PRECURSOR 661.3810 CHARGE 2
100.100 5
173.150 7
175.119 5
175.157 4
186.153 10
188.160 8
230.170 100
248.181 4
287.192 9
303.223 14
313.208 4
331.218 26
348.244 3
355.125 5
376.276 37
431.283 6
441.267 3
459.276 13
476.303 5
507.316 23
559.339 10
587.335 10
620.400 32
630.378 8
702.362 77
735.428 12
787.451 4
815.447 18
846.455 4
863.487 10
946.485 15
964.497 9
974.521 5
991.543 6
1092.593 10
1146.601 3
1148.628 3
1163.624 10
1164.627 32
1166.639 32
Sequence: (tmt)-TQQDLMK(tmt)
Chance of being right: 0.99
Mods: a TMT 6/10/11-plex tag on the N-terminus and a TMT 6/10/11-plex tag on K7; Molecular formula: C51[13C]8H102N12[15N]2O17S; Precursor error: -0.2 ppm; Bond coverage: 6 of 6; Protein's organism: Homo sapiens; Neutral mass: 1320.747 Da; Order not fixed by the main ion series: none
Annotation:
ion	m/z
cleaved tag	230.170
a1	303.223
b1	331.218
y1	376.276
a2	431.283
b2-H2O	441.267
b2	459.276
y2	507.316
a3	559.339
b3	587.335
y3	620.400
b4	702.362
y4	735.428
a5	787.451
b5	815.447
y5-NH3	846.455
y5	863.487
b6	946.485
y6-NH3	974.521
y6	991.543

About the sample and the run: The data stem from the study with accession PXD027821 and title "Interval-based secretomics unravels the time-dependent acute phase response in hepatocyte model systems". This sample is of Homo sapiens origin. Recorded for this sample: material: secretome (cell culture supernatant). Enzyme: trypsin. Run on Q Exactive.